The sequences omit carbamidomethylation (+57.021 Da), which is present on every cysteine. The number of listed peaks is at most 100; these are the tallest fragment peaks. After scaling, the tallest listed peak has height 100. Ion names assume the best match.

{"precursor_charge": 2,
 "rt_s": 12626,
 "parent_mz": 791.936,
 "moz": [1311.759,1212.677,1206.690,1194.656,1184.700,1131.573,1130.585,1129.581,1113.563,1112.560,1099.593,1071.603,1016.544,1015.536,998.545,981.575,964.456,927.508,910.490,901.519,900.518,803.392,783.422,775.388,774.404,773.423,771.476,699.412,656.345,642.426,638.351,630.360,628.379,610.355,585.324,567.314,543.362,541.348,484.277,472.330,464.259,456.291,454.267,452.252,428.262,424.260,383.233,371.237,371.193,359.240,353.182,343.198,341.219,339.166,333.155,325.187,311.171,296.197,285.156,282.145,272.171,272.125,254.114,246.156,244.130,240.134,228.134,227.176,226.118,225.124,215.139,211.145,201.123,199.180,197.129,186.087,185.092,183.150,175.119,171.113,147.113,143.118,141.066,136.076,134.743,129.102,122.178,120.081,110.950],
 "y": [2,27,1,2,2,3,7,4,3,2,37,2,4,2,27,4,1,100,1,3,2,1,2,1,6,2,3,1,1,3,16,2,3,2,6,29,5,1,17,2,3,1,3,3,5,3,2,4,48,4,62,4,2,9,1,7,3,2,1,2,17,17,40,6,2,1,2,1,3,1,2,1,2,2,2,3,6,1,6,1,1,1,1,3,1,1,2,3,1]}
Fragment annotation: 175.119: y1 +R; 272.171: y2 +P; 371.237: y3 +V; 428.262: y4 +G; 541.348: y5 +I; 628.379: y6 +S; 699.412: y7 +A; 927.508: y9 +PM; 464.259: y9^2+; 998.545: y10 +A; 1099.593: y11 +T; 1212.677: y12 +L; 185.092: b2 +[+42.0106]-AA; 272.125: b3 +S; 371.193: b4 +V; 484.277: b5 +L; 585.324: b6 +T; 910.490: y9-17; 1194.656: y12-18; 254.114: b3-18; 353.182: b4-18; 567.314: b6-18; 638.351: b7-18; 244.130: a3; 343.198: a4; 783.422: prec-17^2+; 143.118: int IG-28; 171.113: int IG; 197.129: int VP; 201.123: int SI; 215.139: int LT
Suggested sequence: [+42.0106]-AASVLTAPMASIGVPR
Confidence in the match: almost certain, 99%
Elemental formula: C69H119N19O21S
Calculated monoisotopic mass: 1581.8549 Da
Share of listed intensity explained: 77%
Cleavages seen: 13 of 15
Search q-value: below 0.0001
Precursor neutral mass: 1581.857 Da

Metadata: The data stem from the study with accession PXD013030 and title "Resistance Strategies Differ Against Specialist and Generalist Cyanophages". Recorded for this sample: organism: Synechococcus; treatment: cyanophage infection. The protein sample was treated with trypsin for digestion. Mass spectrometer Q Exactive, fragmentation HCD.